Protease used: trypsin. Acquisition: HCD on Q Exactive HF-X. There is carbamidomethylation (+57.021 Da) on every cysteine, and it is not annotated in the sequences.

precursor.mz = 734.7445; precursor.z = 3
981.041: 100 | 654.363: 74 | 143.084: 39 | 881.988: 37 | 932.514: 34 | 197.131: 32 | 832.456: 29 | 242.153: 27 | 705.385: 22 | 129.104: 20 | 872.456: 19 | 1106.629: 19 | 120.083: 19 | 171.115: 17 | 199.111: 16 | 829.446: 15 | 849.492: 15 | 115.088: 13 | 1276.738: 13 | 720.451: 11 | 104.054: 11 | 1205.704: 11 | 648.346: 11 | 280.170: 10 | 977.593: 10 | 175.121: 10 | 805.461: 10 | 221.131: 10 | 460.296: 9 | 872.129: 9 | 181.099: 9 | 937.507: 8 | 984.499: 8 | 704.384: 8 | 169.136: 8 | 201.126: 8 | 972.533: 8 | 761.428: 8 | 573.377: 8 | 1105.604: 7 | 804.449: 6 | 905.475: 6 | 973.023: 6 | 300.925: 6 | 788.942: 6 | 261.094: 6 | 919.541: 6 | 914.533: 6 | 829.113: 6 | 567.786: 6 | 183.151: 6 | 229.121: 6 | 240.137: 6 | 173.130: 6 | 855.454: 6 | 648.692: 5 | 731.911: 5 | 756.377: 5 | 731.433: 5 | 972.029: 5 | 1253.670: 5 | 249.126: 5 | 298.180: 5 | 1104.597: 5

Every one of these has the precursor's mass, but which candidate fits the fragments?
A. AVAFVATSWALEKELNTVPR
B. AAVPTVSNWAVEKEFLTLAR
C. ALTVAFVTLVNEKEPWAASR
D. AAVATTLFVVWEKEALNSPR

Answer: B
In terms of matched b and y ions, the counts are 4 for A, 17 for B, 1 for C and 4 for D.

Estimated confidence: very strong
Ion assignments: 115.09 (a2), 120.08 (Imm-F), 143.08 (b2), 169.14 (internal VP-CO), 171.12 (internal AV), 173.13 (internal TV-CO), 175.12 (y1), 181.10 (internal PT-H2O), 197.13 (internal VP), 199.11 (internal PT), 201.13 (internal TV), 229.12 (internal VE), 242.15 (b3), 280.17 (internal VPT-H2O), 298.18 (internal VPT), 460.30 (y4), 573.38 (y5), 654.36 (y17^3), 720.45 (y6), 731.91 (y12^2), 788.94 (y13^2), 832.46 (y14^2), 849.49 (y7), 881.99 (y15^2), 932.51 (y16^2), 972.03 (y17-H2O^2), 972.53 (y17-NH3^2), 977.59 (y8), 981.04 (y17^2), 1106.63 (y9), 1205.70 (y10), 1276.74 (y11)